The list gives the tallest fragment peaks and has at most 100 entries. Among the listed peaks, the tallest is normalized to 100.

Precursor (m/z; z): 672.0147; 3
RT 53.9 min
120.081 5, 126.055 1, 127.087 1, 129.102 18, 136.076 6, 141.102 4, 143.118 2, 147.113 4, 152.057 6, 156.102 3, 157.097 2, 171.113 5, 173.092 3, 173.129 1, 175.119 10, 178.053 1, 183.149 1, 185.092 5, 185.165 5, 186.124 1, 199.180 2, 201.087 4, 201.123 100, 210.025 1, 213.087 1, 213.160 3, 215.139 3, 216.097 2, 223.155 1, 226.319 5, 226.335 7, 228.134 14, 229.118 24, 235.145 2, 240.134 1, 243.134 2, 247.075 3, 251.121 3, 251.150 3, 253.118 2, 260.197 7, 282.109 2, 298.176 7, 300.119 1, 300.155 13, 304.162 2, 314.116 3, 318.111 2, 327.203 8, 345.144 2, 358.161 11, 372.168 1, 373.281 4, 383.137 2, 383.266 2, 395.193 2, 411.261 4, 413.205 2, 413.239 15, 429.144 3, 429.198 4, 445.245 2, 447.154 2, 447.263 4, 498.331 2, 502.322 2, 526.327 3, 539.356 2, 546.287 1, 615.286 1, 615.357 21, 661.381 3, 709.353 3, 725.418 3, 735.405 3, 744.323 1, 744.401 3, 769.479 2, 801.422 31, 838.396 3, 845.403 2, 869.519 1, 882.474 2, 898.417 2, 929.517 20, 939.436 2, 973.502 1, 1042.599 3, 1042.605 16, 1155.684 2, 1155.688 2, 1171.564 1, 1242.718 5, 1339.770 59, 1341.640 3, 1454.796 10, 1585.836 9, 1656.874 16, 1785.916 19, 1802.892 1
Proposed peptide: DIEAMDPSILKGEPASGKR
Estimated confidence: 0.99
PTMs: none; Molecular formula: C85H144N24O30S; Theoretical neutral mass: 2013.0201 Da; Precursor error: +1.1 ppm; Bonds covered: 14 of 18; Observed mass: 2013.022 Da; Order taken from the database: D1-I2, P14-A15, S16-K18
Peaks accounted for: [(157.097, "internal PS-28"), (173.092, "internal EA-28"), (175.119, "y1"), (185.092, "internal PS"), (186.124, "internal KG"), (201.087, "internal EA"), (201.123, "a2"), (213.087, "internal DP"), (215.139, "internal IE-28"), (216.097, "internal ASG"), (229.118, "b2"), (243.134, "internal IE"), (247.075, "internal MD"), (282.109, "internal DPS-18"), (298.176, "internal PSI"), (300.119, "internal DPS"), (318.111, "internal AMD"), (358.161, "b3"), (411.261, "internal PSIL"), (413.205, "internal DPSI"), (429.198, "b4"), (447.154, "internal EAMD"), (447.263, "y4"), (539.356, "internal PSILK"), (615.357, "y6"), (661.381, "y13-18^2"), (744.401, "y7"), (801.422, "y8"), (929.517, "y9"), (1042.599, "y10"), (1155.684, "y11"), (1242.718, "y12"), (1339.770, "y13"), (1454.796, "y14"), (1585.836, "y15"), (1656.874, "y16"), (1785.916, "y17")]

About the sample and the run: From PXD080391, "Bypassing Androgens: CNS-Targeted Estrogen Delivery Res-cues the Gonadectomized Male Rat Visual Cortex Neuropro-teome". Sample from Rattus norvegicus. Recorded for this sample: strain: Brown Norway; material: visual cortex. Protein cleavage by trypsin. Note that the instrument was Orbitrap Exploris 480.